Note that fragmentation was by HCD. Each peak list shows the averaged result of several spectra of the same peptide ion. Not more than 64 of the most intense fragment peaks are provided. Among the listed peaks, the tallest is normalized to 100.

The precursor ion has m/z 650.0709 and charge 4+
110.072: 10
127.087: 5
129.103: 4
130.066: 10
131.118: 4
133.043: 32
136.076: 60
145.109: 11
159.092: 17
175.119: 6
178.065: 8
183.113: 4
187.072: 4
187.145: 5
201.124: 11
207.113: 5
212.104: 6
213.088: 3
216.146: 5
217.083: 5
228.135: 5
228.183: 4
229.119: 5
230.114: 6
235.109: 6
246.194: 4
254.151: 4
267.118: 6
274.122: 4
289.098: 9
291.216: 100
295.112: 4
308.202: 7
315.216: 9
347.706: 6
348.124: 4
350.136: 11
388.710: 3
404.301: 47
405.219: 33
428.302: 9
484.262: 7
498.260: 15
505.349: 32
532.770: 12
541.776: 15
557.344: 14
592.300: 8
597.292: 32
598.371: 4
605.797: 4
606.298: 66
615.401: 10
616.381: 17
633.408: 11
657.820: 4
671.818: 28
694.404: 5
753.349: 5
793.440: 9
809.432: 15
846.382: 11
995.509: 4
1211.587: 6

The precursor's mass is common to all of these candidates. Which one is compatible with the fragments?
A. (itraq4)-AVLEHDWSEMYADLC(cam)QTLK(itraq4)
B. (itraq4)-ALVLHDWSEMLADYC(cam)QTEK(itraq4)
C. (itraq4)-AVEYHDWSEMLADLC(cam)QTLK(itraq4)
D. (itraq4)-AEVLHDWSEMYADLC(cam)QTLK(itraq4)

A
Matching b and y ions: 21 for A, 4 for B, 9 for C and 19 for D.

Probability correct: 0.99
Ions assigned:
- 291.216: y1
- 404.301: y2
- 505.349: y3
- 633.408: y4
- 793.440: y5
- 216.146: b1
- 315.216: b2
- 428.302: b3
- 557.344: b4
- 694.404: b5
- 347.706: b5++
- 809.432: b6
- 405.219: b6++
- 995.509: b7
- 498.260: b7++
- 541.776: b8++
- 1211.587: b9
- 606.298: b9++
- 671.818: b10++
- 753.349: b11++
- 846.382: b13++
- 615.401: y4-H2O
- 616.381: y4-NH3
- 308.202: y4-H2O++
- 388.710: y5-NH3++
- 532.770: b8-H2O++
- 597.292: b9-H2O++
- 187.072: AD internal
- 201.124: DL-CO internal
- 207.113: YA-CO internal
- 212.104: QT-H2O internal
- 217.083: SE internal
- 229.119: DL internal
- 230.114: QT internal
- 235.109: YA internal
- 267.118: MY-CO internal
- 274.122: WS internal
- 289.098: C(cam)Q internal
- 295.112: MY internal
- 348.124: SEM internal
- 350.136: YAD internal
- 110.072: imm(H)
- 133.043: imm(C(cam))
- 136.076: imm(Y)
- 159.092: imm(W)
- 145.109: cleaved tag